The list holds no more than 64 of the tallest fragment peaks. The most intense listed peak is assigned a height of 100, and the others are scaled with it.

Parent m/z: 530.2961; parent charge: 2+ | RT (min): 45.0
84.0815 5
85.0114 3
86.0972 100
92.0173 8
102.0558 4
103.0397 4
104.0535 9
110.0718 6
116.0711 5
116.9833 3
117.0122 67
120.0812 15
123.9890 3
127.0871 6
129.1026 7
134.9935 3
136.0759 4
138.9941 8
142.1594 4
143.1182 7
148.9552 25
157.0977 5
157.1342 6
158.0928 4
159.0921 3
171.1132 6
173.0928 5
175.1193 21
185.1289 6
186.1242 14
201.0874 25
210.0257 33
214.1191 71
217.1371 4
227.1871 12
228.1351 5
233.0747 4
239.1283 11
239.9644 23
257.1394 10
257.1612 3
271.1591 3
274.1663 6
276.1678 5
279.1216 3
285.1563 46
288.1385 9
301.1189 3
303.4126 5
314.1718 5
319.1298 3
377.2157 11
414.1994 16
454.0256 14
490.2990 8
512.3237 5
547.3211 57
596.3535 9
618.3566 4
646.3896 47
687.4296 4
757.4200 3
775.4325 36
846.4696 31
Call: [Carbamyl]-GLAEVGLTTR, 0.85 / other, 0.15
Modifications: carbamylation on the N-terminus
Elemental formula: C44H78N14O16
Monoisotopic mass: 1058.5720 Da
Precursor error: +5.3 ppm
Cleavages seen: 8 of 9
From protein: Putative Sulfite reductase, contains SirA-like domain (NITINOP_1273, A0A0S4KSR1)
Position in protein: 117-126
Measured neutral mass: 1058.578 Da
Order taken from the database: G1-L2
Fragment assignments:
84.0815 5 ?
85.0114 3 ?
86.0972 100 L/I immonium
92.0173 8 ?
102.0558 4 E immonium
103.0397 4 ?
104.0535 9 ?
110.0718 6 ?
116.0711 5 ?
116.9833 3 ?
117.0122 67 ?
120.0812 15 ?
123.9890 3 ?
127.0871 6 ?
129.1026 7 int. VG-CO
134.9935 3 ?
136.0759 4 ?
138.9941 8 ?
142.1594 4 ?
143.1182 7 int. GL-CO
148.9552 25 ?
157.0977 5 int. VG
157.1342 6 int. LA-CO
158.0928 4 y1-NH3
159.0921 3 ?
171.1132 6 int. GL
173.0928 5 int. AE-CO
175.1193 21 y1
185.1289 6 int. LA
186.1242 14 a2
201.0874 25 int. AE
210.0257 33 ?
214.1191 71 b2
217.1371 4 ?
227.1871 12 ?
228.1351 5 ?
233.0747 4 ?
239.1283 11 ?
239.9644 23 ?
257.1394 10 ?
257.1612 3 a3
271.1591 3 ?
274.1663 6 y5^2
276.1678 5 y2
279.1216 3 ?
285.1563 46 b3
288.1385 9 ?
301.1189 3 ?
303.4126 5 ?
314.1718 5 int. LAE
319.1298 3 ?
377.2157 11 y3
414.1994 16 b4
454.0256 14 ?
490.2990 8 y4
512.3237 5 ?
547.3211 57 y5
596.3535 9 ?
618.3566 4 ?
646.3896 47 y6
687.4296 4 ?
757.4200 3 y7-H2O
775.4325 36 y7
846.4696 31 y8

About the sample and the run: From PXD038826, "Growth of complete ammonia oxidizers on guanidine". The sample comes from Candidatus Nitrospira inopinata. Protease for the digest: trypsin. Fragmentation: HCD; instrument: Q Exactive HF.